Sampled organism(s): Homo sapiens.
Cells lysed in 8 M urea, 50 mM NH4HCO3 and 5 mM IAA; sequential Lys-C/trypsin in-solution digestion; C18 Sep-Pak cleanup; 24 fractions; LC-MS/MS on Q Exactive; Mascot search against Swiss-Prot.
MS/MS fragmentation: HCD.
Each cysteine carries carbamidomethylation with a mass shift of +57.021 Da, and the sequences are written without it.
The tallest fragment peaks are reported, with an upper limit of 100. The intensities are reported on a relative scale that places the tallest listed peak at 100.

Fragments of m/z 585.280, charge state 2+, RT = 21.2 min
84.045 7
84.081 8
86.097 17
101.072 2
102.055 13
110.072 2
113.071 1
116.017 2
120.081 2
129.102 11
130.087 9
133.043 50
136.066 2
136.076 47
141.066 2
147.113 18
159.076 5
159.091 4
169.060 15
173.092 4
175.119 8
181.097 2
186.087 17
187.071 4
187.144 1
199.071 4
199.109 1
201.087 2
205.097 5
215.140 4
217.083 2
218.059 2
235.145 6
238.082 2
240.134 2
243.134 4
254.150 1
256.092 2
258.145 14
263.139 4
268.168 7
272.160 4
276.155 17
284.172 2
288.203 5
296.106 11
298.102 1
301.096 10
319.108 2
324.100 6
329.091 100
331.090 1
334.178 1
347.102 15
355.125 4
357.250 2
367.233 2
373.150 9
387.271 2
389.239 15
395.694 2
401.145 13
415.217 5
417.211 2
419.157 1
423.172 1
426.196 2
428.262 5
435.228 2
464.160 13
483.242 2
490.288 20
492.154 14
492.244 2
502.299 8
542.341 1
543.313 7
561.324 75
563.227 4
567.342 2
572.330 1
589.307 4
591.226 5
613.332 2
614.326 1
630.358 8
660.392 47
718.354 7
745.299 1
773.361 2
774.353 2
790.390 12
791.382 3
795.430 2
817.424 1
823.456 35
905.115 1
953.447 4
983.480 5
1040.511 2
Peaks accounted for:
84.045 immonium E-H2O
84.081 immonium K-NH3
86.097 immonium L/I
102.055 a1
129.102 y1-H2O
130.087 y1-NH3
133.043 immonium C(cam)
136.076 immonium Y
147.113 y1
159.076 a2
169.060 b2-H2O
173.092 int AT
187.071 b2
187.144 int TL-CO
215.140 int TL
218.059 int GC
235.145 int YV-CO
243.134 int LE
258.145 y2-H2O
263.139 int YV
272.160 y5-H2O^2
276.155 y2
296.106 int CY-CO
319.108 a3
324.100 int CY
329.091 b3-H2O
334.178 int YVA
347.102 b3
389.239 y3
415.217 int ATLE
423.172 int CYV
483.242 y8-H2O^2
490.288 y4
492.154 b4-H2O
492.244 y8^2
543.313 y5-H2O
561.324 y5
591.226 b5-H2O
660.392 y6
823.456 y7
983.480 y8
1040.511 y9
Plausible peptides: {"EGCYVATLEK": 0.99}
Chemical formula: C50H80N12O18S
Backbone bonds with an ion: 9 of 9
Measured neutral mass: 1168.545 Da
Residues whose order the peaks leave open: none